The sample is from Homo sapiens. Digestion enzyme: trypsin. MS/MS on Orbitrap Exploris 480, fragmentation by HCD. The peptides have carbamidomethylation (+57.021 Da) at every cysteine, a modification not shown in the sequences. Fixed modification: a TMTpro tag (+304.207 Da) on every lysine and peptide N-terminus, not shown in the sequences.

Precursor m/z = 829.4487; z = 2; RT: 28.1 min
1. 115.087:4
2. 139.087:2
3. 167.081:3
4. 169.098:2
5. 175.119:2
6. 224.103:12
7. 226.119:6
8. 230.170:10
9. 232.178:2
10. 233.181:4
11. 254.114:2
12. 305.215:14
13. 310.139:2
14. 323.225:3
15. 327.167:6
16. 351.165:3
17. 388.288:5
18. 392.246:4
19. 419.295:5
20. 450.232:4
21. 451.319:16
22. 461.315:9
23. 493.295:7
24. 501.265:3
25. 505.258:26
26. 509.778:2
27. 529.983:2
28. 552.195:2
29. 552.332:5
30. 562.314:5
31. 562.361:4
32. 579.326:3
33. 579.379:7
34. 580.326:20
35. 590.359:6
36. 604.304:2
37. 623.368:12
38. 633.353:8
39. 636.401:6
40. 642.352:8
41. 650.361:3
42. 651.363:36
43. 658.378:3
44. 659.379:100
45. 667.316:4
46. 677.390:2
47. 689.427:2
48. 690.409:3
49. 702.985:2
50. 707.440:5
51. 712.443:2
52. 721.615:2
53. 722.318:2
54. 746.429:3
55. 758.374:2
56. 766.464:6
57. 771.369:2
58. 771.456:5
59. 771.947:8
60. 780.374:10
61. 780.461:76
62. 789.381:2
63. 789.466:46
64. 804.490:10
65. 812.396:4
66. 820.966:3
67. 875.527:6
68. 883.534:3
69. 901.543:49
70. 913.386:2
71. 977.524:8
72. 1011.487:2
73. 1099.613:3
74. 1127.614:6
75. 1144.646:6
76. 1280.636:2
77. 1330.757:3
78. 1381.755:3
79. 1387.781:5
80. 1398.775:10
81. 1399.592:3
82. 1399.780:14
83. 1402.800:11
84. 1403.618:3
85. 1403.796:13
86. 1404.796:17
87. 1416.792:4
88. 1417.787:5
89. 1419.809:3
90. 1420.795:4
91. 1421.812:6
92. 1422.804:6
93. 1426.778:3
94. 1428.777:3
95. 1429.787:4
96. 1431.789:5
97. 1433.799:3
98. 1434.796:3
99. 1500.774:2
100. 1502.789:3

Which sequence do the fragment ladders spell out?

Taking the precursor at m/z 829.4487 with its charge of 2+, we get a neutral mass of 1656.883 Da.

y ladder as read from the C-terminus, with water plus a proton (19.018) as the base:
y1 451.319: +432.301 = K(+304.21)
y2 579.379: +128.060 = Q
y3 636.401: +57.022 = G
y4 707.440: +71.039 = A
y5 804.490: +97.050 = P
y6 901.543: +97.053 = P
Last y ion to MH+: 756.35 = an unresolved gap

With a proton (1.007) as the starting point, the b ladder from the N-terminus reads:
b1 461.315: +460.308 = R with the terminal +304.21
b2 590.359: +129.044 = E

The complement of y 901.543 lies 167.00 from b 590.359: S(+79.97)

The matched peptide is RES(ph)PPAGQK, calculated mass 1656.885 Da.

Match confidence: 0.99
Ions assigned: {"y1": 451.319, "y2": 579.379, "y3": 636.401, "y4": 707.440, "y5": 804.490, "y6": 901.543, "b1": 461.315, "b2": 590.359, "y4-H2O": 689.427, "y4-NH3": 690.409, "y8-H3PO4": 1099.613, "b3-H3PO4": 659.379, "a2": 562.361, "p-H3PO4^2+": 780.461, "PAG internal": 226.119, "intact tag": 305.215}